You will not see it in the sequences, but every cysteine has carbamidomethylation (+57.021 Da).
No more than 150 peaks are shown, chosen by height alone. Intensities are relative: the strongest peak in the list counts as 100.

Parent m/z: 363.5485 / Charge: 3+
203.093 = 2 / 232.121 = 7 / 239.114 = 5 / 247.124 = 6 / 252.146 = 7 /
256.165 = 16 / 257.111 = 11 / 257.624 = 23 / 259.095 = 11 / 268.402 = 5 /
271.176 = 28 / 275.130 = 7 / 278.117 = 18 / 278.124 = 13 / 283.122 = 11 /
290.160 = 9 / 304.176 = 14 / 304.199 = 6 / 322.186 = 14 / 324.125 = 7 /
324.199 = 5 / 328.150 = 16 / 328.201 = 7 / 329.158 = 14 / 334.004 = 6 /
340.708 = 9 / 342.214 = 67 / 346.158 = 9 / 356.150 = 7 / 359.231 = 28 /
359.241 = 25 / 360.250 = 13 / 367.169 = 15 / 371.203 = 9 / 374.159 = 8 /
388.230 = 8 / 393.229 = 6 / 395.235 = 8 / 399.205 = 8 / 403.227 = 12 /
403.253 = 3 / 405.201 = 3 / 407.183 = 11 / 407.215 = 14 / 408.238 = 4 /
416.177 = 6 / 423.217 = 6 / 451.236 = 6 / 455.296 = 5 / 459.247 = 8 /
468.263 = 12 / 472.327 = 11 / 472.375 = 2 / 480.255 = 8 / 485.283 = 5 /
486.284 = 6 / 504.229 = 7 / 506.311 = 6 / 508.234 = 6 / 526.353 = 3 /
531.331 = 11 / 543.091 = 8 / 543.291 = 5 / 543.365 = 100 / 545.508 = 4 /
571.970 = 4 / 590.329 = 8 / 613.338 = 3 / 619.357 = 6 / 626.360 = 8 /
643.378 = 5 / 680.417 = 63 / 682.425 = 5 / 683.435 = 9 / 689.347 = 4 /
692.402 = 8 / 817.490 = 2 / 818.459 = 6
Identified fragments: {"256.165": "internal AIA", "271.176": "y2-NH3", "322.186": "internal HAI", "340.708": "y6++", "342.214": "y3-NH3", "359.241": "y3", "393.229": "internal HAIA", "455.296": "y4-NH3", "459.247": "internal HHAI", "472.327": "y4", "543.365": "y5", "680.417": "y6", "817.490": "y7"}
Ranked matches:
1. LSAHHAIALR | 98%
Chemical formula: C48H81N17O12; Calculated monoisotopic mass: 1087.6251 Da; Explained intensity: 40%; Backbone bonds with an ion: 5 of 9; Protein match: TonB-dependent receptor (CCNA_00138, A0A0H3C625); Residues: 241-250; Observed mass: 1087.624 Da

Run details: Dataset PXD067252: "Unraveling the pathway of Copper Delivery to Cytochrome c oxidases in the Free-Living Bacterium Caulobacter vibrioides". The biological source of the sample is Caulobacter vibrioides NA1000. Sample details: strain: NA1000; material: whole cells. Cleaved with trypsin. Acquired on timsTOF Pro.